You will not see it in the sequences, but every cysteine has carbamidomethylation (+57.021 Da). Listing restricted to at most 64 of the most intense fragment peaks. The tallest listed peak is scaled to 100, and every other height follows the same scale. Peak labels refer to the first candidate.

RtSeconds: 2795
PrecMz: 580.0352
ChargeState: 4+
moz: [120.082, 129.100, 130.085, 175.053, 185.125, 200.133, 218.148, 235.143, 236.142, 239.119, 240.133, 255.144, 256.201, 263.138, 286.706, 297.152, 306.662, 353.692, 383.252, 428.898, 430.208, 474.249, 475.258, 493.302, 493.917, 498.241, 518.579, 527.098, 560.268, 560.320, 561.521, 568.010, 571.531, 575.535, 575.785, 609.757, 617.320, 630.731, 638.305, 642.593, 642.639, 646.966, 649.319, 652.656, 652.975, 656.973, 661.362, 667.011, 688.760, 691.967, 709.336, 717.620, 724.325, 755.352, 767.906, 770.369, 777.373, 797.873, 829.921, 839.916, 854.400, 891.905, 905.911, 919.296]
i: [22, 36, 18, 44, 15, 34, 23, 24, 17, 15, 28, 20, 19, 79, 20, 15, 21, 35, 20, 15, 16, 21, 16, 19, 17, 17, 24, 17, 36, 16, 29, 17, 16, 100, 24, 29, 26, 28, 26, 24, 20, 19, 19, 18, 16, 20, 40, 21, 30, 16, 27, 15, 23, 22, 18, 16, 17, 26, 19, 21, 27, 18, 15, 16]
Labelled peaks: nothing assigned
Likeliest peptide: unknown
Precursor neutral mass: 2316.112 Da

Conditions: Source organism: Homo sapiens. Recorded for this sample: strain: HepaRG; material: differentiated HepaRG cells. The digest was prepared with trypsin. Data acquired on 6550 iFunnel Q-TOF LC/MS.